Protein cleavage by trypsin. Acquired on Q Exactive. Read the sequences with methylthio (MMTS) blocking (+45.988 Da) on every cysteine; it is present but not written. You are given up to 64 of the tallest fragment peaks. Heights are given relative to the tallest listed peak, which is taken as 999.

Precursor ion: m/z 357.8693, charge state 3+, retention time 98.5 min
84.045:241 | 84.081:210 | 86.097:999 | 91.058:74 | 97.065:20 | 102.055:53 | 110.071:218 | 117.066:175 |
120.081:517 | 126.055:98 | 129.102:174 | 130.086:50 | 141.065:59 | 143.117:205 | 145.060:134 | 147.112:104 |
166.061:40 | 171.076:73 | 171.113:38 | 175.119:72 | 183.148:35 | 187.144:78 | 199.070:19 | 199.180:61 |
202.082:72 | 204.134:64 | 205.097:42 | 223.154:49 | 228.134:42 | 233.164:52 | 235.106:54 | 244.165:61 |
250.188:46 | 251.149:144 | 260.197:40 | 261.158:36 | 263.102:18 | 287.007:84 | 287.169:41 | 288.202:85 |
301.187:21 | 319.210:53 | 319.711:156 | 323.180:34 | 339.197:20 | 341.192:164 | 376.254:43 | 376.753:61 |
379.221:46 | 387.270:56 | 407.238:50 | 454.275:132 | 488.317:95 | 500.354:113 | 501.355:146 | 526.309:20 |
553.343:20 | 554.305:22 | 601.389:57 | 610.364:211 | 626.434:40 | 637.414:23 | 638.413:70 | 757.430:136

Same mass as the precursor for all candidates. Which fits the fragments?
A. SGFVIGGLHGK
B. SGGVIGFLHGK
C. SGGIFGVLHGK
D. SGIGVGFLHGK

Answer: C

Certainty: 99%
Fragment annotation:
ion	m/z
y(1)	147.112
y(2)	204.134
y(3)	341.192
y(4)	454.275
y(5)	553.343
y(6)	610.364
y(7)	757.430
y(7)(2+)	379.221
b(2)	145.060
b(3)	202.082
y(1)-H2O	129.102
y(1)-NH3	130.086
y(3)-H2O	323.180
a(2)	117.066
internal GI-CO	143.117
internal GI	171.113
internal FG	205.097
internal LH-CO	223.154
internal GGI	228.134
internal IF-CO	233.164
internal LH	251.149
internal IF	261.158
internal GVLH	407.238
immonium K-NH3	84.081
immonium L/I	86.097
immonium H	110.071
immonium F	120.081